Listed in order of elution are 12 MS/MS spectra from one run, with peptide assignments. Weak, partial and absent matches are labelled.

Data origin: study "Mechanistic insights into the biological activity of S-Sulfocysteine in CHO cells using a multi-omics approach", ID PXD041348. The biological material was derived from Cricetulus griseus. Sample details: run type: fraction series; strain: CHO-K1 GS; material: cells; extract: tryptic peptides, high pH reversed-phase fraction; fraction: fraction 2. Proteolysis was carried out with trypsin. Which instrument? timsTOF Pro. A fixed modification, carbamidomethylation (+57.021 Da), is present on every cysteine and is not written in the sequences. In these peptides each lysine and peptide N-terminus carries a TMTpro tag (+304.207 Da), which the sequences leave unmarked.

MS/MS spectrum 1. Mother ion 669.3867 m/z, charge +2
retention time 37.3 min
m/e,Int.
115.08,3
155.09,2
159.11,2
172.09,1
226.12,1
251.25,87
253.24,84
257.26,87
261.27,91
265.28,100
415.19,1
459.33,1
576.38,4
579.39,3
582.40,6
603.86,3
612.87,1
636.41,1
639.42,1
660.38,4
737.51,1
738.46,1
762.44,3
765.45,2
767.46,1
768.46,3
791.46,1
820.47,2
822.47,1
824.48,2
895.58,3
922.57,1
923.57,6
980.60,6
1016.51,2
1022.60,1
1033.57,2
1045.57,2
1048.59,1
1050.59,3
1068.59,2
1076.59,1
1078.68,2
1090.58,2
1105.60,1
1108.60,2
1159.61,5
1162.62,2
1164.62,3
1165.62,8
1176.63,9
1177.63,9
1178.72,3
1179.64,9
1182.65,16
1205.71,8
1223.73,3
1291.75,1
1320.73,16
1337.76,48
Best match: KGEGPQN - 35%
Matched peaks: 415.19 is y4, 660.38 is precursor-H2O²⁺, 737.51 is b1, 895.58 is a3, 923.57 is b3, 980.60 is b4, 1205.71 is b6, 1337.76 is precursor

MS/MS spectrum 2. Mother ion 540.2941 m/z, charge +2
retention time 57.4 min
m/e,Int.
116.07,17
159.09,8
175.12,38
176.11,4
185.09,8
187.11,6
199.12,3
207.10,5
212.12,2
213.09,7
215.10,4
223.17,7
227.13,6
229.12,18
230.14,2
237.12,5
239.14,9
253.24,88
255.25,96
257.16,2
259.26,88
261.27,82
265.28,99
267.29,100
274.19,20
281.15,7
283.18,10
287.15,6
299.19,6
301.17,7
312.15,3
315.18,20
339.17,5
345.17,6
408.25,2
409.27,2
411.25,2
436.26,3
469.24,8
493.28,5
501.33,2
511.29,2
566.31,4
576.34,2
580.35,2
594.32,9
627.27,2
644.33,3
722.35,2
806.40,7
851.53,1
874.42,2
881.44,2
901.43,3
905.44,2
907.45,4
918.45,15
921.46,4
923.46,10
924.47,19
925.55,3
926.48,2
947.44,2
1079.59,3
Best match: MGTPDVR - 50%
Matched peaks: 175.12 is y1, 257.16 is y2-NH3, 274.19 is y2, 408.25 is a1, 436.26 is b1, 469.24 is y4-NH3, 493.28 is b2, 594.32 is b3, 644.33 is y6, 806.40 is b5, 1079.59 is precursor

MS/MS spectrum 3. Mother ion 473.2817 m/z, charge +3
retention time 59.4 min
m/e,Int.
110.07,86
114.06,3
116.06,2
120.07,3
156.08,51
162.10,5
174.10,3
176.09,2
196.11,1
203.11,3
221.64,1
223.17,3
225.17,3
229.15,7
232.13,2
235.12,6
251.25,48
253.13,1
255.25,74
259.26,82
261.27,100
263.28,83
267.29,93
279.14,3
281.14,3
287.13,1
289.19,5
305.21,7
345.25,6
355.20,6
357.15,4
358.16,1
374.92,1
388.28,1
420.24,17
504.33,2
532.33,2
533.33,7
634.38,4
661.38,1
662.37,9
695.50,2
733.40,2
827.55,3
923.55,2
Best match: DLEAKPH - 85%
Bond coverage: 6 of 6
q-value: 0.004
Matched peaks: 110.07 is imm. H, 156.08 is y1, 235.12 is y2-H2O, 253.13 is y2, 305.21 is whole tag, 420.24 is b1, 533.33 is b2, 634.38 is a3, 662.37 is b3, 733.40 is b4

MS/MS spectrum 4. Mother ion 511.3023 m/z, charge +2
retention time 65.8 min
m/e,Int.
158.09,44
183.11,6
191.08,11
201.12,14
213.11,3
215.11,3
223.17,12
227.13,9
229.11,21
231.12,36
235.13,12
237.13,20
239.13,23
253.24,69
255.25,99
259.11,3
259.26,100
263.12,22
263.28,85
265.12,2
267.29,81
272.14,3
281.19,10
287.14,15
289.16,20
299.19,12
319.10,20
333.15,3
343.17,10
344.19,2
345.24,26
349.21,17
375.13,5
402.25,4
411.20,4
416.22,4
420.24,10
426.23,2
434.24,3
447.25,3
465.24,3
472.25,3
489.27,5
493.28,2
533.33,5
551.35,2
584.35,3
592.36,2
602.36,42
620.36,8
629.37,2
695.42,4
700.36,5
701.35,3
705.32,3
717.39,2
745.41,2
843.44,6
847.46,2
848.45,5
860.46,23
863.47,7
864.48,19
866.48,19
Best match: DISIGGR - 30%
Matched peaks: 158.09 is y1-NH3, 215.11 is y2-NH3, 272.14 is y3-NH3, 402.25 is y4, 420.24 is b1, 472.25 is y5-NH3, 489.27 is y5, 533.33 is b2, 584.35 is y6-H2O, 592.36 is a3, 602.36 is y6, 620.36 is b3

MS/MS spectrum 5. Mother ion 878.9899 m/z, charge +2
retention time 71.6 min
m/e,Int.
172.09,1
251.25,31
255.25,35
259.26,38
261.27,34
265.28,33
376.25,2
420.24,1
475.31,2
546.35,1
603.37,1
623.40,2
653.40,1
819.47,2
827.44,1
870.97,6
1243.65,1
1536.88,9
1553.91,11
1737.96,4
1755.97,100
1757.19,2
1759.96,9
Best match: AVAGGDEQAAMK with an M+1 precursor - 65%
Matched peaks: 376.25 is b1, 475.31 is b2, 546.35 is b3, 603.37 is b4, 653.40 is y3

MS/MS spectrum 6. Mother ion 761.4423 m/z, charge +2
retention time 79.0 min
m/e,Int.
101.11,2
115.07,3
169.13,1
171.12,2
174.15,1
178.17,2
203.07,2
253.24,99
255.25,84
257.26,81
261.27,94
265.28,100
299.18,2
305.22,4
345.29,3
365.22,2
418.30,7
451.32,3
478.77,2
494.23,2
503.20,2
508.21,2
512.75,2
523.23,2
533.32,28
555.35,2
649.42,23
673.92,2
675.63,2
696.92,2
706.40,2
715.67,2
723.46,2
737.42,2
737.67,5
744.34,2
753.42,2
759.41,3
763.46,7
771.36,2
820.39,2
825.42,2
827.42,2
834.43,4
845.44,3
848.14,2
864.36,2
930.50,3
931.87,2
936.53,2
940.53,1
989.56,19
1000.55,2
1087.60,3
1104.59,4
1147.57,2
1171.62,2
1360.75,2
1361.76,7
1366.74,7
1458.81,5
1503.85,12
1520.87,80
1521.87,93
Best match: LDPENPTK - 60%
Matched peaks: 305.22 is whole tag, 418.30 is b1, 451.32 is y1, 533.32 is b2, 649.42 is y3, 759.41 is b4, 763.46 is y4, 989.56 is y6, 1104.59 is y7, 1521.87 is precursor

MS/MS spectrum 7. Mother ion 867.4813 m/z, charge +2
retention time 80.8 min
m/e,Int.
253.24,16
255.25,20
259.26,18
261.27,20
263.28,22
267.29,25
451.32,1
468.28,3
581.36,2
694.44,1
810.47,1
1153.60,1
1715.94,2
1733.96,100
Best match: YIGATDDAATK - 90%
Bond coverage: 5 of 10
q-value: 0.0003
Matched peaks: 451.32 is y1, 468.28 is b1, 581.36 is b2, 694.44 is y4, 810.47 is b5, 1153.60 is y9, 1733.96 is precursor

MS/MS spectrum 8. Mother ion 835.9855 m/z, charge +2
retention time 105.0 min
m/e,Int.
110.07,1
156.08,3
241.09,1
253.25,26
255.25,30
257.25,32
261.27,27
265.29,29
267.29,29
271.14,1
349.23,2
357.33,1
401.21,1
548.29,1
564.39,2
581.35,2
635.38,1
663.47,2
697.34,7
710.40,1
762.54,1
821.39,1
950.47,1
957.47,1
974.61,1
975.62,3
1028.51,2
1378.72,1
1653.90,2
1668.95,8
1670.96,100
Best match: NYDPDVVLK - 85%
Bond coverage: 3 of 8
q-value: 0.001
Matched peaks: 663.47 is y3, 697.34 is b3, 762.54 is y4, 974.61 is y6, 1670.96 is precursor

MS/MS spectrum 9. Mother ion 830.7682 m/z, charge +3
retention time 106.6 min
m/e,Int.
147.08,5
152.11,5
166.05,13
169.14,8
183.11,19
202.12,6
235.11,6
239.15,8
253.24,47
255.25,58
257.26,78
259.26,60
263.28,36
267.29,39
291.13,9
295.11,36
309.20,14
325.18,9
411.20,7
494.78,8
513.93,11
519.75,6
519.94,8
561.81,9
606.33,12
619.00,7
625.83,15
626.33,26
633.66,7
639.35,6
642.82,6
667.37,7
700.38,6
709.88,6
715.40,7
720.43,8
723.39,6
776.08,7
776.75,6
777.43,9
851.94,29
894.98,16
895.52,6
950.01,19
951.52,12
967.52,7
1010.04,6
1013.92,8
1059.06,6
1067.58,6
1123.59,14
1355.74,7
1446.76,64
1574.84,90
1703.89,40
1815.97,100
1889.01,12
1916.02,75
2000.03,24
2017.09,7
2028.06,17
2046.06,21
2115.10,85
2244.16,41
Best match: unidentified

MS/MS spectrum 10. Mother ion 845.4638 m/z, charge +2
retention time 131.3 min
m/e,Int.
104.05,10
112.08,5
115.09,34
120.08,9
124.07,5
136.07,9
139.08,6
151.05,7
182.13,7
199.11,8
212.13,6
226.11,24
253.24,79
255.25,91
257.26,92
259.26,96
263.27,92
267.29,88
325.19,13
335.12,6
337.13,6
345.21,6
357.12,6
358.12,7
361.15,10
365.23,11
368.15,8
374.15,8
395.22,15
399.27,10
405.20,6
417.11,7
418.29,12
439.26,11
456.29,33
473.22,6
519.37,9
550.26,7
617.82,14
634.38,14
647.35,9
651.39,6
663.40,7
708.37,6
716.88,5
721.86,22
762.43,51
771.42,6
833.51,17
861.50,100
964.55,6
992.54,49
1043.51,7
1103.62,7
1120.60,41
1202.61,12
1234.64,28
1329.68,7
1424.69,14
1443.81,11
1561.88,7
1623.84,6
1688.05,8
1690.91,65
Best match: LTDQVMQNPQVL - 99%
Bond coverage: 6 of 11
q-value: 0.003
Matched peaks: 104.05 is imm. M, 325.19 is internal PQV, 374.15 is internal MQN, 456.29 is y4, 473.22 is internal VMQN, 634.38 is b3, 762.43 is b4, 833.51 is a5, 861.50 is b5, 964.55 is a6, 992.54 is b6, 1120.60 is b7, 1234.64 is b8

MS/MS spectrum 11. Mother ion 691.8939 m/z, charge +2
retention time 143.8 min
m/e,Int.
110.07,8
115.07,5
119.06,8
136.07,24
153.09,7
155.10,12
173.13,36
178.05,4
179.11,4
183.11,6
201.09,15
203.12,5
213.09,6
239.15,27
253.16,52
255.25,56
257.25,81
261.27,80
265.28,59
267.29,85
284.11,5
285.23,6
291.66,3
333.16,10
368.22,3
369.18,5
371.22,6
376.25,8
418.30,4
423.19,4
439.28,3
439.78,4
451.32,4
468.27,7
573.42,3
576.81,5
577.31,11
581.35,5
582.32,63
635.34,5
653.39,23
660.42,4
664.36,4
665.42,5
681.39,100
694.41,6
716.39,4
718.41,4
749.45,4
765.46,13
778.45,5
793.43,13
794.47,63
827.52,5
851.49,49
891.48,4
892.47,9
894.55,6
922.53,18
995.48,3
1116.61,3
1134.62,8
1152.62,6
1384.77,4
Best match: YNVLGAETVL - 99%
Bond coverage: 7 of 9
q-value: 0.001
Matched peaks: 468.27 is b1, 582.32 is b2, 653.39 is a3, 664.36 is b3-NH3, 681.39 is b3, 794.47 is b4, 851.49 is b5, 922.53 is b6, 1152.62 is b8

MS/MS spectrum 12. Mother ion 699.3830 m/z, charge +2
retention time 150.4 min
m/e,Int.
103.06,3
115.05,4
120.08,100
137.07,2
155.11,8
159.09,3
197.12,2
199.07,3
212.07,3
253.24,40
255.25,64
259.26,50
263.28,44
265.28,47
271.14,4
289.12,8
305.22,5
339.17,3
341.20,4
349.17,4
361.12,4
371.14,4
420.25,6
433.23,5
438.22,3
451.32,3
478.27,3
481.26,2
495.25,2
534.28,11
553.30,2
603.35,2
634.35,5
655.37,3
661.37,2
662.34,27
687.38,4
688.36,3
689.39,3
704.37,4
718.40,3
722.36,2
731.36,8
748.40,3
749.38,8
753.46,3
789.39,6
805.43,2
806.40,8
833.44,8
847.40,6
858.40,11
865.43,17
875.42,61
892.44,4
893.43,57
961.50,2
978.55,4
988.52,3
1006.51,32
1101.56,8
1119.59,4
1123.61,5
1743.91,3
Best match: DNQSGSLLFI - 99%
Bond coverage: 7 of 9
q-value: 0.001
Matched peaks: 120.08 is imm. F, 534.28 is b2, 634.35 is a3, 662.34 is b3, 731.36 is b4-H2O, 749.38 is b4, 806.40 is b5, 865.43 is a6, 875.42 is b6-H2O, 893.43 is b6, 961.50 is y9-NH3, 1006.51 is b7, 1119.59 is b8